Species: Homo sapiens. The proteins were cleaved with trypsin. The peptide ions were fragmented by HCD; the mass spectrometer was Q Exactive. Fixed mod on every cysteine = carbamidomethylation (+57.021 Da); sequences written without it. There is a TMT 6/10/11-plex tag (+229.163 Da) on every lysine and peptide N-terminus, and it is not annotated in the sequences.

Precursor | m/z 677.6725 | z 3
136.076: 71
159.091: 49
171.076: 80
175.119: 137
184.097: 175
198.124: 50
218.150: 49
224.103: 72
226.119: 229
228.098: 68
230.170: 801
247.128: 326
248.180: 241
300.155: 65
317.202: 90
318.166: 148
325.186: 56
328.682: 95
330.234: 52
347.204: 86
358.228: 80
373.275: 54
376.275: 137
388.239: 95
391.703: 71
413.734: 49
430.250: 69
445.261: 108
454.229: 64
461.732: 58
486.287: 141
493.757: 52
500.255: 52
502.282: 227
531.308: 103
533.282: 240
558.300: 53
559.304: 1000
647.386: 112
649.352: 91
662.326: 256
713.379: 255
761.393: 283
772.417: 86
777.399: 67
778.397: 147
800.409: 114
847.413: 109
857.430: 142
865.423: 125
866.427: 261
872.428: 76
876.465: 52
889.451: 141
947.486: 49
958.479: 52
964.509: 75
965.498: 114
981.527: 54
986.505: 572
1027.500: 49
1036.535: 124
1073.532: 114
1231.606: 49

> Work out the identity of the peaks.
{"175.12": "y1 +R", "347.20": "y3 +TA", "533.28": "y4 +W", "662.33": "y5 +E", "761.39": "y6 +V", "889.45": "y7 +Q", "986.51": "y8 +P", "493.76": "y8++", "1073.53": "y9 +S", "1231.61": "y11 +GT", "317.20": "b1 +S", "388.24": "b2 +A", "445.26": "b3 +G", "502.28": "b4 +G", "559.30": "b5 +G", "713.38": "b7 +PG", "800.41": "b8 +S", "857.43": "b9 +G", "958.48": "b10 +T", "872.43": "y7-NH3", "1027.50": "b11-H2O", "531.31": "a5", "772.42": "a8", "198.12": "internal-PQ-CO", "226.12": "internal-PQ", "325.19": "internal-PQV", "454.23": "internal-PQVE", "159.09": "immonium W", "230.17": "intact tag"}

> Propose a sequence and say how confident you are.
#1 SAGGGPGSGTSPQVEWTAR | 99%

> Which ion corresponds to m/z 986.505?
The ion at m/z 986.505 is y8, corresponding to the last 8 residues (PQVEWTAR), charge 1+.

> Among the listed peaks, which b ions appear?
b1, b2, b3, b4, b5, b7, b8, b9 and b10.